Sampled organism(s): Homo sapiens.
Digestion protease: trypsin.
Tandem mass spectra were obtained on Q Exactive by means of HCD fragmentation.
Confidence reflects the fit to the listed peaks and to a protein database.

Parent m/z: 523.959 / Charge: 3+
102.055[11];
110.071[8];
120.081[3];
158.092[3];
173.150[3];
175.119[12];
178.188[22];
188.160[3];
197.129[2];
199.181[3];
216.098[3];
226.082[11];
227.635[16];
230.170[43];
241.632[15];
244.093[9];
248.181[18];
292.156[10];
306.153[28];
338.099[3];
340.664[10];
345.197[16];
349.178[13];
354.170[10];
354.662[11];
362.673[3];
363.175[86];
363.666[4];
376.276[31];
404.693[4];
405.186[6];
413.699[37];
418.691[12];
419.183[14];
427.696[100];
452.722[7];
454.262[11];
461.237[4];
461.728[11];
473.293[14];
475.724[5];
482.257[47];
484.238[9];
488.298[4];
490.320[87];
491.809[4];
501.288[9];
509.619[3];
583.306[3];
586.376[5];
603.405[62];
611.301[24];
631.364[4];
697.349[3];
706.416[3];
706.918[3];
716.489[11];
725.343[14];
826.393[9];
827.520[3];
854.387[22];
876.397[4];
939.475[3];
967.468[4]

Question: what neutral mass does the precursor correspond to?
The value is 1568.855 Da, the product of (m/z − 1.00728) and 3.

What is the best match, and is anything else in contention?
[+229.1629]-DHENELLNK[+229.1629]
P(correct): 99%

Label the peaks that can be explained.
y_1 376.276
y_2 490.320
y_3 603.405
y_4 716.489
b_1 345.197
b_2 482.257
b_2^2 241.632
b_3 611.301
b_3^2 306.153
b_4 725.343
b_4^2 363.175
b_5 854.387
b_5^2 427.696
b_6 967.468
b_6^2 484.238
y_2-17 473.293
y_3-17 586.376
y_5-18 827.520
b_4-18^2 354.170
b_4-17^2 354.662
b_5-18^2 418.691
b_5-17^2 419.183
b_6-17^2 475.724
a_2 454.262
a_3 583.306
a_4 697.349
a_5 826.393
a_6 939.475
internal-EN-28 216.098
internal-EN-18 226.082
internal-EN 244.093
Imm-E 102.055
Imm-H 110.071
tag ion 230.170

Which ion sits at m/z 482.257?
m/z: 482.257 | Ion: b_2 | Description: the first 2 residues (DH), charge 1+

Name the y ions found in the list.
y1, y2, y3 and y4.

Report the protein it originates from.
Complement C2 (C2, P06681), residues 602 to 610.